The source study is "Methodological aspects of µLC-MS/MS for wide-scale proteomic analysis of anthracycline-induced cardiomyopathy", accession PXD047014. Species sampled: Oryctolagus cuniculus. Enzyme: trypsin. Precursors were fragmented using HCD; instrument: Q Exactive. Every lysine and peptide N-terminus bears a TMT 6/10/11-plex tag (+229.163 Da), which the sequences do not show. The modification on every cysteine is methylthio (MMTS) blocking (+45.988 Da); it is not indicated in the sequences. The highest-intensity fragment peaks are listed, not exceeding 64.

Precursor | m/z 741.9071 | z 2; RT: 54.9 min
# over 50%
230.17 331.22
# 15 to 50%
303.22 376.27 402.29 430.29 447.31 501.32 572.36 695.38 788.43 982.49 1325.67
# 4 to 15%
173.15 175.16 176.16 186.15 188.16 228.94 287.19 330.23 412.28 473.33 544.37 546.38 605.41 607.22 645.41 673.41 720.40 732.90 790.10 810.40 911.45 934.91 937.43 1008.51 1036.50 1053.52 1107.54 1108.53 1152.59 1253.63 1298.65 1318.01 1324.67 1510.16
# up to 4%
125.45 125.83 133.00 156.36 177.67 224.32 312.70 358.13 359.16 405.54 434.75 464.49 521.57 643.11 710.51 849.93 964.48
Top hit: TVAATDCVAK
Reliability: high, 99%
Also possible: none
Modified residues: only the fixed ones
Chemical formula: C57[13C]8H113N13[15N]2O19S2
Precursor error: +0.6 ppm
Bonds covered: 9 of 9
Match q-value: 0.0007
Protein: Alpha-2-HS-glycoprotein (AHSG, P80191)
Observed mass: 1481.800 Da
Specificity: one end was not made by the enzyme
Fragment assignments: 230.17 (whole tag) | 331.22 (b1) | 376.27 (y1) | 788.43 (b6) | 501.32 (b3) | 430.29 (b2) | 447.31 (y2) | 303.22 (a1) | 695.38 (y4) | 982.49 (y7) | 402.29 (a2) | 572.36 (b4) | 1036.50 (b8) | 1053.52 (y8) | 937.43 (b7) | 810.40 (y5) | 911.45 (y6) | 1152.59 (y9) | 473.33 (a3) | 1107.54 (b9) | 546.38 (y3) | 732.90 (parent-H2O++) | 673.41 (b5) | 645.41 (a5) | 1008.51 (a8) | 412.28 (b2-H2O) | 544.37 (a4) | 964.48 (y7-H2O)